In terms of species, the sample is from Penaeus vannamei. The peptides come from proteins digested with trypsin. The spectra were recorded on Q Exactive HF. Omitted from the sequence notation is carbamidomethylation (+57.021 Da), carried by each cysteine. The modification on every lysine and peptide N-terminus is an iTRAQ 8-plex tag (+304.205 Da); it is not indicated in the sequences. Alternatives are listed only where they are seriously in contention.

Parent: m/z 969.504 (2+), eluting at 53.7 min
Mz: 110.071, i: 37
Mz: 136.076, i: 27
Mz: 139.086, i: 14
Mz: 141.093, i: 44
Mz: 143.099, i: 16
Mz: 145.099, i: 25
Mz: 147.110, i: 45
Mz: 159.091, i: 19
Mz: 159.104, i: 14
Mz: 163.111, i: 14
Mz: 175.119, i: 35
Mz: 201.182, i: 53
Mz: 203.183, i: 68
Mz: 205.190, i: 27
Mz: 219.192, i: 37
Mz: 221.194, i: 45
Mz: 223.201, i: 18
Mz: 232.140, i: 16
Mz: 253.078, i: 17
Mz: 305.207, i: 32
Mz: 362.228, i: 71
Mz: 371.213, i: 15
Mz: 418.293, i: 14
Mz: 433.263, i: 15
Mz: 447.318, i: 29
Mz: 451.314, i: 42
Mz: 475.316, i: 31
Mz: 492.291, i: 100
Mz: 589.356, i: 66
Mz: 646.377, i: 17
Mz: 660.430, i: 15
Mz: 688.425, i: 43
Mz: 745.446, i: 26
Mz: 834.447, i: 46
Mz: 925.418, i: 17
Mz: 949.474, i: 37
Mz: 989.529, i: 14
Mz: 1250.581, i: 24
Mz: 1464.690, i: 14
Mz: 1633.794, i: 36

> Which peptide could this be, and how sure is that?
GLNVWDDNIDFIGR - 99%

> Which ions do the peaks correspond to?
159.091: imm. W, 175.119: y1, 232.140: y2, 362.228: b1, 447.318: a2, 475.316: b2, 492.291: y4, 589.356: b3, 660.430: a4, 688.425: b4, 834.447: y7, 949.474: y8, 989.529: b6, 1250.581: y10

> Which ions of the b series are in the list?
b1, b2, b3, b4 and b6.

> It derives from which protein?
JHE-like carboxylesterase 1 (C7M84_015701, A0A3R7QG22), residues 354 to 367; number of other genes with the same peptide: 3.

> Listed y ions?
y1, y2, y4, y7, y8 and y10.